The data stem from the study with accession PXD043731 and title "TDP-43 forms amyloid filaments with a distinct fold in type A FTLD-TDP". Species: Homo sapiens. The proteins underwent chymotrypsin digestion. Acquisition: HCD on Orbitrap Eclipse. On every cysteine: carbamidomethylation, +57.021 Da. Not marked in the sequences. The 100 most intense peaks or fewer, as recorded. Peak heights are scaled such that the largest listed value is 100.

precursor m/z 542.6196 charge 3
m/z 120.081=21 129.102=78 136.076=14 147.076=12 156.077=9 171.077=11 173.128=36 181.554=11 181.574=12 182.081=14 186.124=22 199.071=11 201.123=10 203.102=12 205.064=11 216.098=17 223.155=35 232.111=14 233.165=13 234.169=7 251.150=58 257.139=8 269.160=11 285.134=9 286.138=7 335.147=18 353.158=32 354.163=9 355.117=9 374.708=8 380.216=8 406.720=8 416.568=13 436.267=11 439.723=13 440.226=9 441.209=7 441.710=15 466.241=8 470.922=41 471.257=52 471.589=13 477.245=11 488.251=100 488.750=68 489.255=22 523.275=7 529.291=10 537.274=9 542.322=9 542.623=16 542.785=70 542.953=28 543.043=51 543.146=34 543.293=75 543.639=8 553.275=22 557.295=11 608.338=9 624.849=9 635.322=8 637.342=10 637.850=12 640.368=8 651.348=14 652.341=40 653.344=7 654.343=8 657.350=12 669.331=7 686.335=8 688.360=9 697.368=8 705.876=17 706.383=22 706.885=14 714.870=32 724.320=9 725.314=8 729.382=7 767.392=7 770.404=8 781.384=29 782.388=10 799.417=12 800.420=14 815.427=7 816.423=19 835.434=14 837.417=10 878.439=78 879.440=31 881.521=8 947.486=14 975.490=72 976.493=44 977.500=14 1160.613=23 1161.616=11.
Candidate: SQHLGKPPEVTNRY, 0.99
PTMs: none | Calculated monoisotopic mass: 1624.8322 Da | Explained intensity: 47% | Cleavages seen: 9 of 13 | Protein's organism: Homo sapiens | Residues whose order the peaks leave open: S1-Q2, G5-K6, T11-R13
Fragment matches: y1 = 182.081, y4 = 553.275, y5 = 652.341, y6 = 781.384, y7 = 878.439, y7++ = 439.723, y8 = 975.490, y8++ = 488.251, y10 = 1160.613, y11++ = 637.342, y12++ = 705.876, y12+++ = 470.922, b2 = 216.098, b3 = 353.158, b4 = 466.241, b6 = 651.348, b7++ = 374.708, y5-NH3 = 635.322, y12-NH3++ = 697.368, b2-NH3 = 199.071, b3-H2O = 335.147, internal-HLGK = 436.267, immonium Y = 136.076, b3 isotope = 354.163, y7++ isotope = 440.226, y12+++ isotope = 471.257, y12+++ 2nd isotope = 471.589, y8++ isotope = 488.750, y8++ 2nd isotope = 489.255, y11++ isotope = 637.850, y5 isotope = 653.344, y12++ isotope = 706.383, y12++ 2nd isotope = 706.885, y6 isotope = 782.388, y7 isotope = 879.440, y8 isotope = 976.493, y8 2nd isotope = 977.500, y10 isotope = 1161.616